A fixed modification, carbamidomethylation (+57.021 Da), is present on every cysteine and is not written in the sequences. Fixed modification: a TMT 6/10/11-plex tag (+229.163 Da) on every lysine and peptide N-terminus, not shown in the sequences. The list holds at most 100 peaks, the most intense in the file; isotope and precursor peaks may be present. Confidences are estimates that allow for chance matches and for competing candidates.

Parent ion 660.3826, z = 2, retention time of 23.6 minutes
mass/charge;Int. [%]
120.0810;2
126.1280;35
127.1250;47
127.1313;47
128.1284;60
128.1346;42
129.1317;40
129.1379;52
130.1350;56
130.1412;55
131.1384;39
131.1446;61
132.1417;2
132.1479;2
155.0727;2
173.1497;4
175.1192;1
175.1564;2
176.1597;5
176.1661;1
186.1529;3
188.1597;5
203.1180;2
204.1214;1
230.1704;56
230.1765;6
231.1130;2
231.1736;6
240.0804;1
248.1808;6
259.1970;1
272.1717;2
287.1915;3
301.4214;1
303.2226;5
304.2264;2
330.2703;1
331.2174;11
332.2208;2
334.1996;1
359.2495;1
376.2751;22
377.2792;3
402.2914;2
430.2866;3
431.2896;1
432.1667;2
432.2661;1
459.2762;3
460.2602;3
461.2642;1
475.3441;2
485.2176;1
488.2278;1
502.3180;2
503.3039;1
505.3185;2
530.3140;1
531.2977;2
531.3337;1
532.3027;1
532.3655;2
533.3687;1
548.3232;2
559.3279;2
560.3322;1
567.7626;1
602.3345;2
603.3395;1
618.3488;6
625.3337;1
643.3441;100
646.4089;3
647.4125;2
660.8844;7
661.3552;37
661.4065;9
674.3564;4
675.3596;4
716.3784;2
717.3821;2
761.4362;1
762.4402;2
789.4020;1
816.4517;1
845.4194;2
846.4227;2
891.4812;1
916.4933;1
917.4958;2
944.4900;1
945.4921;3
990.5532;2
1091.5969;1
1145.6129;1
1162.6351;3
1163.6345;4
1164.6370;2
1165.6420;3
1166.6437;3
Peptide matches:
#1 TVEDNGVK (99%)
Molecular formula: C51[13C]8H100N12[15N]2O19
Cleavages seen: 7 of 7
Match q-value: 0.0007
Residues whose order the peaks leave open: none
Explained peaks: y1 +K (376.2751) | y2 +V (475.3441) | y3 +G (532.3655) | y4 +N (646.4089) | y5 +D (761.4362) | b1 +T (331.2174) | b2 +V (430.2866) | b3 +E (559.3279) | b4 +D (674.3564) | b6 +NG (845.4194) | b7 +V (944.4900) | y1-17 (359.2495) | a1 (303.2226) | a2 (402.2914) | a3 (531.3337) | a7 (916.4933) | tag ion (230.1704) | tag reporter (126.1280) | tag reporter (127.1250) | tag reporter (127.1313) | tag reporter (128.1284) | tag reporter (128.1346) | tag reporter (129.1317) | tag reporter (129.1379) | tag reporter (130.1350) | tag reporter (130.1412) | tag reporter (131.1384) | tag reporter (131.1446) | tag reporter isotope (132.1417) | tag reporter isotope (132.1479) | tag ion isotope (231.1736) | a1 isotope (304.2264) | b1 isotope (332.2208) | y1 isotope (377.2792) | b2 isotope (431.2896) | y3 isotope (533.3687) | y4 isotope (647.4125) | b6 isotope (846.4227)

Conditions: Taxon: Mus musculus. Sample details: run type: fraction series; material: hippocampus; time: 12 months of age; extract: RIPA-insoluble fraction (8 M urea, 2% SDS); tmt mix: wild type and N40K transgenic; fraction: 30. Proteins were proteolysed with trypsin. Precursors were fragmented using HCD; instrument: Q Exactive HF.